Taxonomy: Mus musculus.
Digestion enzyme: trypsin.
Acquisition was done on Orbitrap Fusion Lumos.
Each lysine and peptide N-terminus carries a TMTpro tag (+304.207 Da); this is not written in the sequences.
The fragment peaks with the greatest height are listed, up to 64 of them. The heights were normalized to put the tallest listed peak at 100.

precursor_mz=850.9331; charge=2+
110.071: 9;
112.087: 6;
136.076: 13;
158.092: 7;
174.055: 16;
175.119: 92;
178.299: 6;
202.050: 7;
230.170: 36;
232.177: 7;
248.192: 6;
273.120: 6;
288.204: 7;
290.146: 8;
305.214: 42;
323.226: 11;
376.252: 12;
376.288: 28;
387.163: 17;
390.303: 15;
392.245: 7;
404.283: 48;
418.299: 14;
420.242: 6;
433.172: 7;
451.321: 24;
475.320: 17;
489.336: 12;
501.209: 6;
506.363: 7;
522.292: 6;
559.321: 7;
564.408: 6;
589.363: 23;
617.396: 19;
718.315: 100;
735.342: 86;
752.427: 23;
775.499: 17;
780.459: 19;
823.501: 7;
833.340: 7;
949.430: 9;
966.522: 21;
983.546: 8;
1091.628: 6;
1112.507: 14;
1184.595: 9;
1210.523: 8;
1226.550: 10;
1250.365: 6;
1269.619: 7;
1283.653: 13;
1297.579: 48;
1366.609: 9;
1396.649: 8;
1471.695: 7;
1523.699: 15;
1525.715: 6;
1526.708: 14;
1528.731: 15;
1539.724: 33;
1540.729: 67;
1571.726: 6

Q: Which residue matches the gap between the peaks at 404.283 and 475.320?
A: The two peaks differ by 71.037; this matches alanine (A), residue mass 71.037.

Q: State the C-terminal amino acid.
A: R (arginine).

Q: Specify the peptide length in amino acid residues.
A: The peptide has 11 residues.

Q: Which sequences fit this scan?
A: VANYVDW(+31.99)INDR
Probability: 0.90
Runners-up: none in contention

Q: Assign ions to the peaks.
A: 175.119 -> y(1); 290.146 -> y(2); 735.342 -> y(5); 949.430 -> y(7); 1112.507 -> y(8); 1226.550 -> y(9); 1297.579 -> y(10); 404.283 -> b(1); 475.320 -> b(2); 589.363 -> b(3); 752.427 -> b(4); 966.522 -> b(6); 1184.595 -> b(7); 158.092 -> y(1)-NH3; 273.120 -> y(2)-NH3; 387.163 -> y(3)-NH3; 718.315 -> y(5)-NH3; 833.340 -> y(6)-NH3; 376.288 -> a(1); 433.172 -> internal VDW(+31.99); 112.087 -> Imm-R-NH3; 136.076 -> Imm-Y; 305.214 -> whole tag

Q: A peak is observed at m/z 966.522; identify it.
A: The ion b(6) accounts for m/z 966.522: the first 6 residues (VANYVD), charge 1+.

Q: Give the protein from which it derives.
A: Hepatocyte growth factor activator serine protease (Hgfac, Q9R098), residues 632 to 642.